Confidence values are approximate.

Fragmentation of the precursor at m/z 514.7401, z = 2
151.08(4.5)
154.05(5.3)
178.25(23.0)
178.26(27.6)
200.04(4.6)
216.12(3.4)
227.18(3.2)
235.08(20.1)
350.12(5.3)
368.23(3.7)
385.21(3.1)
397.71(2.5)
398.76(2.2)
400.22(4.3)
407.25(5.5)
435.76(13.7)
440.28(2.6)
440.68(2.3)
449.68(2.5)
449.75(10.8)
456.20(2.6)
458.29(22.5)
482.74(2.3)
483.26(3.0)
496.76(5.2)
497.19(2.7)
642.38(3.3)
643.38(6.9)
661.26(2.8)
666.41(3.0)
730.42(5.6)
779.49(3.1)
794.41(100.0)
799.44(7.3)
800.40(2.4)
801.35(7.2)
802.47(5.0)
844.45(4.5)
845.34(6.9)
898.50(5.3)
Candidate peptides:
* SM(ox)PDVDLHV | firm, 99%
PTMs: oxidation on M2 | Precursor error: +1.2 ppm | Matched intensity: 39% | Cleavages seen: 4 of 8 | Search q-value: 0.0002 | Protein's organism: Homo sapiens | Residues whose order the peaks leave open: S1-M2, P3-V5, L7-H8
Explained peaks:
- 794.41: y7
- 235.08: b2
- 368.23: y3
- 483.26: y4
- 661.26: b6
- 456.20: b8^2+
- 397.71: y7^2+
- 482.74: precursor-CH4SO^2+

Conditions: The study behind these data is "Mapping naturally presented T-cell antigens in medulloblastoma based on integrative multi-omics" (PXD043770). Organism: Homo sapiens. Sample details: material: brain tumor tissue; clinical group: medulloblastoma; extract: HLA class I immunoprecipitation (W6/32). The experiment did not involve protease digestion of the sample. Acquired on Orbitrap Fusion Lumos with CID.